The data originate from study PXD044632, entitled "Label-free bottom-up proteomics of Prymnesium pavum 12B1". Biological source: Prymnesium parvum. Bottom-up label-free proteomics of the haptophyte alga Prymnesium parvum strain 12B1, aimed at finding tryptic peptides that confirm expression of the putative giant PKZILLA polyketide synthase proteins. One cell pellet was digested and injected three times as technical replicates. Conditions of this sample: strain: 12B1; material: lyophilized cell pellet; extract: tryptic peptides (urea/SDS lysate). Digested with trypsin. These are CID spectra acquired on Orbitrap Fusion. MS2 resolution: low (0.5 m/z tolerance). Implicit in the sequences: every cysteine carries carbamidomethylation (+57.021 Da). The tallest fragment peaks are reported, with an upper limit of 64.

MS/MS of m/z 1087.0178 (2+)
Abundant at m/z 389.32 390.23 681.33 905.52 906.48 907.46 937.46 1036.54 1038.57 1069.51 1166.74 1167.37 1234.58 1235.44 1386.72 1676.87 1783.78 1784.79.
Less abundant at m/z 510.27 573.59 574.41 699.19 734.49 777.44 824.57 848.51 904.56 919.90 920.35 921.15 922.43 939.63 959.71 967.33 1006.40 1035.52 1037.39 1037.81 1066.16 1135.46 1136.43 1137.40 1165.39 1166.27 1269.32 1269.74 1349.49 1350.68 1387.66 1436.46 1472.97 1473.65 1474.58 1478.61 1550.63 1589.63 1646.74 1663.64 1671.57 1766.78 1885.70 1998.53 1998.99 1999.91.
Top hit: AVLLLLNSDPAECNTEEER
How sure: 0.99
Runners-up: none found
Modifications: only the fixed ones
Chemical formula: C90H149N25O35S
Intensity explained: 27%
Bonds covered: 10 of 18
Order taken from the database: A1-L5, N14-E18
Peak labels:
510.27	b5
777.44	y6
824.57	b8
920.35	y7-17
922.43	b9-17
937.46	y7
939.63	b9
1036.54	b10
1066.16	y8
1234.58	y10
1235.44	y10+i
1349.49	y11
1350.68	y11+i
1436.46	y12
1550.63	y13
1663.64	y14
1998.99	b18
1999.91	b18+i